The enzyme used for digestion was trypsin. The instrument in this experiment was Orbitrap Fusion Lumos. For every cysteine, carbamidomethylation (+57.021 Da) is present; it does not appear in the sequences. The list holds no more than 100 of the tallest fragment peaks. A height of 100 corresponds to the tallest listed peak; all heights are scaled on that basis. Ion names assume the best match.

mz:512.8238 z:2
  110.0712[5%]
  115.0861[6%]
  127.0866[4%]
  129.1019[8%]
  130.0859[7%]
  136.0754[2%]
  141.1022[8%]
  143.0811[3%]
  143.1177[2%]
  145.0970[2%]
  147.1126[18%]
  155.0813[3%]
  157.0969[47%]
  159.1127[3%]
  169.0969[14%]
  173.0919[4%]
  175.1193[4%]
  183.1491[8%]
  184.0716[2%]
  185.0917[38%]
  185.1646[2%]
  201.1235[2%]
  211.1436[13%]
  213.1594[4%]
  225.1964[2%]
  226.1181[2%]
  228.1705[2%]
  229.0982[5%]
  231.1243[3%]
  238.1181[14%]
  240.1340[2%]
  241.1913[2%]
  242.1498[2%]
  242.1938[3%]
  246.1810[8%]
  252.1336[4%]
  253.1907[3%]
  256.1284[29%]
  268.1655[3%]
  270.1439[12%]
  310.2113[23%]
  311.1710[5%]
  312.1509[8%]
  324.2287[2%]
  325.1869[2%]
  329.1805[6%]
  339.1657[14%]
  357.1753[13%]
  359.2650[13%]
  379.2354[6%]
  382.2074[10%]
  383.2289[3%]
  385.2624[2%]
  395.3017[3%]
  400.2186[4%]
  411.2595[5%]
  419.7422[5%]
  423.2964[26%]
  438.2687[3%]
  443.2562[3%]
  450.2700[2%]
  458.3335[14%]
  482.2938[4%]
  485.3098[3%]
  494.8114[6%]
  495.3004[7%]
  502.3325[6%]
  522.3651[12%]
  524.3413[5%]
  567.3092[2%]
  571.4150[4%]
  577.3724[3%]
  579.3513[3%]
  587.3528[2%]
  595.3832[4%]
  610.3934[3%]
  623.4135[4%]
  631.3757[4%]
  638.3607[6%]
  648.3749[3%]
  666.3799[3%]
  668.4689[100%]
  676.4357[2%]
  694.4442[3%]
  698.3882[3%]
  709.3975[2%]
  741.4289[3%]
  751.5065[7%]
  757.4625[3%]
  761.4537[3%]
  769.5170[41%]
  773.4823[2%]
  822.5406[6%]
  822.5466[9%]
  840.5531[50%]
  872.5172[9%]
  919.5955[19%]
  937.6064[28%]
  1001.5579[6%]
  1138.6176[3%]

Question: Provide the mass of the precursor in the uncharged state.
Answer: The value is 1023.633 Da, the product of (m/z − 1.00728) and 2.

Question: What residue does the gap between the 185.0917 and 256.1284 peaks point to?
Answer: gap=71.0367; residue=alanine (A); residue mass=71.0371

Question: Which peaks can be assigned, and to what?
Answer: y1-18 = 129.1019; y1-17 = 130.0859; int. PA-28 = 141.1022; int. AT-28 = 145.0970; y1 = 147.1126; int. AT-18 = 155.0813; a2 = 157.0969; int. PA = 169.0969; int. AT = 173.0919; int. PI-28 = 183.1491; b2 = 185.0917; int. IV-28 = 185.1646; int. PI = 211.1436; int. IV = 213.1594; y2-18 = 228.1705; b3-18 = 238.1181; y2 = 246.1810; int. PAT-18 = 252.1336; b3 = 256.1284; int. PAT = 270.1439; int. PIV = 310.2113; a4 = 329.1805; b4-18 = 339.1657; b4 = 357.1753; y3 = 359.2650; int. ATPI = 383.2289; y7^2 = 385.2624; int. TPIV = 411.2595; int. PIVL = 423.2964; y4 = 458.3335; int. PIVLV = 522.3651; b6 = 567.3092; y5 = 571.4150; int. PATPIV = 579.3513; b7-18 = 648.3749; b7 = 666.3799; y6 = 668.4689; y7-18 = 751.5065; b8-18 = 761.4537; y7 = 769.5170; y8-18 = 822.5466; y8 = 840.5531; y9-18 = 919.5955; y9 = 937.6064

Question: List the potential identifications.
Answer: SPATPIVLVK, 99%